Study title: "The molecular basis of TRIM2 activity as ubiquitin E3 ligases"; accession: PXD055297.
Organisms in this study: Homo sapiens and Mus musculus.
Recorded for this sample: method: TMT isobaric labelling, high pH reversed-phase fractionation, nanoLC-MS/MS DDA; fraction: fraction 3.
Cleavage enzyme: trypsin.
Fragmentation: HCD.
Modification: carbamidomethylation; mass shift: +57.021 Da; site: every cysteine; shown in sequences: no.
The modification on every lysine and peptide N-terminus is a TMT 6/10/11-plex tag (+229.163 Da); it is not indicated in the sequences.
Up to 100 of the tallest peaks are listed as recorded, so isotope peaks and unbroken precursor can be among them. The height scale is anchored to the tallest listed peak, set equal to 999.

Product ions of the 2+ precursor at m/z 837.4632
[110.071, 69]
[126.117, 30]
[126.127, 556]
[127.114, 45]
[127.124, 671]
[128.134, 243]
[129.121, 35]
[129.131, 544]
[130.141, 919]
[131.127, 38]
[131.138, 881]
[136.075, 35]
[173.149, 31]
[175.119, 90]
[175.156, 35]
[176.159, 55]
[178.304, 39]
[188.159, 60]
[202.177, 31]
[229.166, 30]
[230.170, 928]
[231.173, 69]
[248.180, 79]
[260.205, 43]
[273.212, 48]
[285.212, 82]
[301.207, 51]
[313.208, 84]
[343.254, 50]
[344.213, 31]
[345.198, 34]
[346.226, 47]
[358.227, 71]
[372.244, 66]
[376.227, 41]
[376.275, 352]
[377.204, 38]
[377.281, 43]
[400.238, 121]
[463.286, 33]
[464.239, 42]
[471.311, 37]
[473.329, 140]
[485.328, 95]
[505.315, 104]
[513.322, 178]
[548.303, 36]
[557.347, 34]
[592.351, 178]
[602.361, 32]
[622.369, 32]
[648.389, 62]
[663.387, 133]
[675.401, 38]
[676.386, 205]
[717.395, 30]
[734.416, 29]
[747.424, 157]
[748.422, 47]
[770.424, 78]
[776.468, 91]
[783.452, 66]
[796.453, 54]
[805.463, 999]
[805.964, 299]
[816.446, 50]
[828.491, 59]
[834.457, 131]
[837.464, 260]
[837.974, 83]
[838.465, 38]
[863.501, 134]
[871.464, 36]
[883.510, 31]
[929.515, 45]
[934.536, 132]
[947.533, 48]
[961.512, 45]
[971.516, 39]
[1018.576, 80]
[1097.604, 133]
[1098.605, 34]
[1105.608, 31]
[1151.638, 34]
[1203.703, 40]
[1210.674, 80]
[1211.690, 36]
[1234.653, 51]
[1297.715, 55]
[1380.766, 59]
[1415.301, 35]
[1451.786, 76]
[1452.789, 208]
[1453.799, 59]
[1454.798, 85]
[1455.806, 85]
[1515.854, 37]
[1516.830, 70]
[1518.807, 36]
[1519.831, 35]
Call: M(ox)SLYASLASEK
Conf.: confident, 99%
PTMs: oxidation on M1 | Chemical formula: C68[13C]8H126N14[15N]2O23S | Theoretical neutral mass: 1672.9112 Da | Precursor error: +0.4 ppm | Intensity explained: 73% | Bond coverage: 10 of 10 | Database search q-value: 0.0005 | Protein: Microtubule-associated protein 1B (Map1b, P14873) | Position in protein: 1755-1765 | Measured neutral mass: 1672.912 Da | Peptide ends: one end was not made by the enzyme
Peak annotations: reporter ion at 126.12, reporter ion at 126.13, reporter ion at 127.12, reporter ion at 128.13, reporter ion at 129.13, reporter ion at 130.14, reporter ion at 131.14, Imm-Y at 136.08, intact tag at 230.17, intact tag M+1 at 231.17, y1 at 376.28, b1 at 377.20, y1 M+1 at 377.28, b2-CH4SO at 400.24, b2 at 464.24, y2 at 505.32, b3-CH4SO at 513.32, y3 at 592.35, y4 at 663.39, b4-CH4SO at 676.39, b5-CH4SO at 747.42, b5-CH4SO M+1 at 748.42, y5 at 776.47, prec-CH4SO 2+ at 805.46, prec-CH4SO 2+ M+1 at 805.96, b6-CH4SO at 834.46, prec 2+ at 837.46, y6 at 863.50, y7 at 934.54, b7-CH4SO at 947.53, b8-CH4SO at 1018.58, y8 at 1097.60, y8 M+1 at 1098.61, b9-CH4SO at 1105.61, y9 at 1210.67, b10-CH4SO at 1234.65, y10 at 1297.72